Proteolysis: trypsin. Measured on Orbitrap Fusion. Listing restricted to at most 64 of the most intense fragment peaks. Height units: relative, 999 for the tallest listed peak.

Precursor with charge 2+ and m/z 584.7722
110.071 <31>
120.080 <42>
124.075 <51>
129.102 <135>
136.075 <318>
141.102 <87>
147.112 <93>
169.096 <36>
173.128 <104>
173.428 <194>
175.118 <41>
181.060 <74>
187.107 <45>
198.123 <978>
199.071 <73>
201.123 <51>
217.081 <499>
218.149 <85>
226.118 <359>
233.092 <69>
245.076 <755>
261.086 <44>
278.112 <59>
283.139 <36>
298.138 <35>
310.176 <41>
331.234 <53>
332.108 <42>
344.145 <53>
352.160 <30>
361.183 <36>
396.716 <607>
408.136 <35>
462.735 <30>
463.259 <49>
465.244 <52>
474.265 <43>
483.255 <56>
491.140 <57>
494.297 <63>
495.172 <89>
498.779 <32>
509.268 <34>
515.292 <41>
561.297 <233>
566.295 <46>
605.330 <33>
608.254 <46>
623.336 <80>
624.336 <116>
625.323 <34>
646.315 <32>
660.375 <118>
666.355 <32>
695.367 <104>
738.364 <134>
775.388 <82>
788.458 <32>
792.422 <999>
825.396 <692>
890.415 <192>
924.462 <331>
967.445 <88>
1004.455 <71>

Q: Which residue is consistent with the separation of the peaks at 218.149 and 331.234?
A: The observed gap, 113.085, agrees with the residue mass of leucine or isoleucine (L/I), 113.084.

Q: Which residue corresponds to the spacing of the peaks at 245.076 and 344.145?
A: The gap equals 99.069 and corresponds to valine (V), which has a residue mass of 99.068.

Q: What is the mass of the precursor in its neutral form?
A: The calculation (m/z − 1.00728) × 2 returns 1167.530 Da.

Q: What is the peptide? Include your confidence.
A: DEVSDEYIAK (prob. 0.99)

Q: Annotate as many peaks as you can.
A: y1-H2O = 129.102 | Imm-Y = 136.075 | y1 = 147.112 | y2-NH3 = 201.123 | a2 = 217.081 | y2 = 218.149 | b2 = 245.076 | y3 = 331.234 | int(SDE) = 332.108 | b3 = 344.145 | int(DEY) = 408.136 | y8(2+) = 462.735 | y4 = 494.297 | int(SDEY) = 495.172 | y5-H2O = 605.330 | y5 = 623.336 | y6 = 738.364 | y7 = 825.396 | y8 = 924.462

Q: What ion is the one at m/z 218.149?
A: m/z: 218.149 | Ion: y2 | Description: the last 2 residues (AK), charge 1+